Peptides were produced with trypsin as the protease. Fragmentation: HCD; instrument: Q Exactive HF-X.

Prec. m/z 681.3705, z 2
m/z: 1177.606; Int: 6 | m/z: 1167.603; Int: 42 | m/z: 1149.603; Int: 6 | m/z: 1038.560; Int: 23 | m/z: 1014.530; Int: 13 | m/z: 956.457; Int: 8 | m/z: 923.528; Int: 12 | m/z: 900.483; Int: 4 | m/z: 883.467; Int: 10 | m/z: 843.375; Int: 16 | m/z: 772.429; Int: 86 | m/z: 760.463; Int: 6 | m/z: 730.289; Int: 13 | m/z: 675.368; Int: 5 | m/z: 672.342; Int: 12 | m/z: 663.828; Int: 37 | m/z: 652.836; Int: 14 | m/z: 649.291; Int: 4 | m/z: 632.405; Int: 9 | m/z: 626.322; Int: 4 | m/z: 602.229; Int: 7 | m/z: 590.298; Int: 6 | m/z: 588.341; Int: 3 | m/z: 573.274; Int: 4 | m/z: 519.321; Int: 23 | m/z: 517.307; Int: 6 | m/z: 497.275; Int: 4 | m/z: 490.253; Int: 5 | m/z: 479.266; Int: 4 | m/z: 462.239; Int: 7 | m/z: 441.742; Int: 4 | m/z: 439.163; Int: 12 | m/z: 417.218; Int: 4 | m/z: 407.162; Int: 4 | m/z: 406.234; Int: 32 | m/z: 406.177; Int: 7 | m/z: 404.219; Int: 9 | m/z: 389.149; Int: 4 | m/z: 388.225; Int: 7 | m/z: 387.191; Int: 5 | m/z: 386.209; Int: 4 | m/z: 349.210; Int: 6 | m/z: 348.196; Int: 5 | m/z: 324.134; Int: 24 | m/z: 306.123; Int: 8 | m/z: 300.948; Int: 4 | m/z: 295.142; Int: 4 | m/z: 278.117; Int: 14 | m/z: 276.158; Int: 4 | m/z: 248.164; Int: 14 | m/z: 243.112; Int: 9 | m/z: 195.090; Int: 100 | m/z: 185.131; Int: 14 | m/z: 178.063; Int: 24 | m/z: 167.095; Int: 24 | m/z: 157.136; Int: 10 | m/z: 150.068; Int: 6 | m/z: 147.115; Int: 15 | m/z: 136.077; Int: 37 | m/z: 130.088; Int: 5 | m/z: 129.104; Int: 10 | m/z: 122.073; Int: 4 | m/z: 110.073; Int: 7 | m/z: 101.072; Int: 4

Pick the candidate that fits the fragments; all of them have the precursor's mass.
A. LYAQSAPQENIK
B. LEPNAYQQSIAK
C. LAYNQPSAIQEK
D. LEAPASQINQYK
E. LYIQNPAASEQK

Best fit: C

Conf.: 0.90
Peak annotations: 101.072 (immonium Q) | 129.104 (y1-H2O) | 130.088 (y1-NH3) | 136.077 (immonium Y) | 147.115 (y1) | 157.136 (a2) | 185.131 (b2) | 276.158 (y2) | 348.196 (b3) | 386.209 (y3-H2O) | 387.191 (y3-NH3) | 404.219 (y3) | 406.177 (int YNQ) | 441.742 (y8-H2O 2+) | 462.239 (b4) | 497.275 (int PSAIQ) | 517.307 (y4) | 573.274 (b5-NH3) | 588.341 (y5) | 590.298 (b5) | 626.322 (int PSAIQE) | 675.368 (y6) | 772.429 (y7) | 883.467 (y8-NH3) | 900.483 (y8) | 1014.530 (y9) | 1177.606 (y10)